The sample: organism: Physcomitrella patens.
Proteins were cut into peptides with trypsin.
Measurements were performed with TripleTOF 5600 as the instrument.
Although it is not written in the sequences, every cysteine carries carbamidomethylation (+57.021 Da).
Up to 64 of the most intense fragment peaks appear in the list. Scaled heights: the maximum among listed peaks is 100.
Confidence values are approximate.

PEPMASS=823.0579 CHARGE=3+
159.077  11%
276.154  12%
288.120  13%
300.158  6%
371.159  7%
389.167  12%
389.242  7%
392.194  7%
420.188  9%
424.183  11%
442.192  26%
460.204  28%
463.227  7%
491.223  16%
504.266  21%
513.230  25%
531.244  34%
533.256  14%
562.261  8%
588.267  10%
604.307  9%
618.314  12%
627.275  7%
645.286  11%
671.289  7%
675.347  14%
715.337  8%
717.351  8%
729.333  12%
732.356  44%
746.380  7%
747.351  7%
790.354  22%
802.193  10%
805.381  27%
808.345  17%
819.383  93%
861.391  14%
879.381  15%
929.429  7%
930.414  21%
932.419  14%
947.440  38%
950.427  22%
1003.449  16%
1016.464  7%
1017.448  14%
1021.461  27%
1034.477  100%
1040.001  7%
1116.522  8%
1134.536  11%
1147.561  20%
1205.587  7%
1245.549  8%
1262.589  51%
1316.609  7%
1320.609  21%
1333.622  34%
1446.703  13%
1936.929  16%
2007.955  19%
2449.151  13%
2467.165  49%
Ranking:
1) SAETAAGGYAAALADLSQSNNDLEK 0.99
Elemental formula: C102H163N29O42
Calculated monoisotopic mass: 2466.1510 Da
Mass error: +0.3 ppm
Bond coverage: 22 of 24
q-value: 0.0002
Residues whose order the peaks leave open: S1-A2, E24-K25
Fragment ions:
b2: 159.077
y2: 276.154
b3: 288.120
internal LAD: 300.158
b4-H2O: 371.159
b4: 389.167
y3: 389.242
b5-H2O: 442.192
b5: 460.204
y4: 504.266
b6-H2O: 513.230
b6: 531.244
b7: 588.267
y5: 618.314
b8-H2O: 627.275
b8: 645.286
y6-NH3: 715.337
y6: 732.356
b9: 808.345
y7: 819.383
b10-H2O: 861.391
b10: 879.381
y8-H2O: 929.429
y8-NH3: 930.414
b11-H2O: 932.419
y8: 947.440
b11: 950.427
b12-H2O: 1003.449
y9-H2O: 1016.464
y9-NH3: 1017.448
b12: 1021.461
y9: 1034.477
y21^2+: 1040.001
b13-H2O: 1116.522
b13: 1134.536
y10: 1147.561
b14: 1205.587
y11-NH3: 1245.549
y11: 1262.589
y12-NH3: 1316.609
b15: 1320.609
y12: 1333.622
y13: 1446.703
y19: 1936.929
y20: 2007.955
precursor: 2467.165